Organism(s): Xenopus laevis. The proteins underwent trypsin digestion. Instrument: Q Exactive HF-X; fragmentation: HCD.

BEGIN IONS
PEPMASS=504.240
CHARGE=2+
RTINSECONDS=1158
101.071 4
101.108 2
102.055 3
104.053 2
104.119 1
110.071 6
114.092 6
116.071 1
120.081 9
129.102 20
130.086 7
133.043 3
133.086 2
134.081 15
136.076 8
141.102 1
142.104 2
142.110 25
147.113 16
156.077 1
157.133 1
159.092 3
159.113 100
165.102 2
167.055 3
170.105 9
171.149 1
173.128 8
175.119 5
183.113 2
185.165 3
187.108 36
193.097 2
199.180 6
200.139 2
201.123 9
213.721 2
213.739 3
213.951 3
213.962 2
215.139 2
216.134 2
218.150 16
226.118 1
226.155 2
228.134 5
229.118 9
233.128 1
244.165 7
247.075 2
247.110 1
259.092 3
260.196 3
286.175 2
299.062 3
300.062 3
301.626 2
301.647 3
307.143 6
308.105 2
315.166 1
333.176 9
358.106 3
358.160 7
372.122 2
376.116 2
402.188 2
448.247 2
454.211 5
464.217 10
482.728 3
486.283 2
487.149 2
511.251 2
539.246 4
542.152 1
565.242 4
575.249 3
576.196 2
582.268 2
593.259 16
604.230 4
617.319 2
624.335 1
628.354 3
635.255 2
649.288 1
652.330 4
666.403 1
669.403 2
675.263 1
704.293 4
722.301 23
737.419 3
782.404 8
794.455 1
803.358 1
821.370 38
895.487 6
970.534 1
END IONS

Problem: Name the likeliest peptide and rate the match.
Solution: SVVEEMDAK
Confidence in the match: 0.99

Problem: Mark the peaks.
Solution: y1 +K (147.11), y2 +A (218.15), y3 +D (333.18), y4 +M (464.22), y5 +E (593.26), y6 +E (722.30), y7 +V (821.37), b2 +SV (187.11), b3 +V (286.18), y1-18 (129.10), y1-17 (130.09), y2-18 (200.14), y2-17 (201.12), y3-18 (315.17), y5-18 (575.25), y6-18 (704.29), y7-18 (803.36), a2 (159.11), internal VE (229.12), internal MD (247.08), internal EE (259.09), internal EMD-18 (358.11), internal VEE (358.16), internal EMD (376.12), K immonium (101.11), E immonium (102.06), M immonium (104.05)

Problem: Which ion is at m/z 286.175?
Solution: The m/z 286.175 peak is b3, meaning the first 3 residues (SVV), charge 1+.

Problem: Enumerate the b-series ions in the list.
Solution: b2 and b3.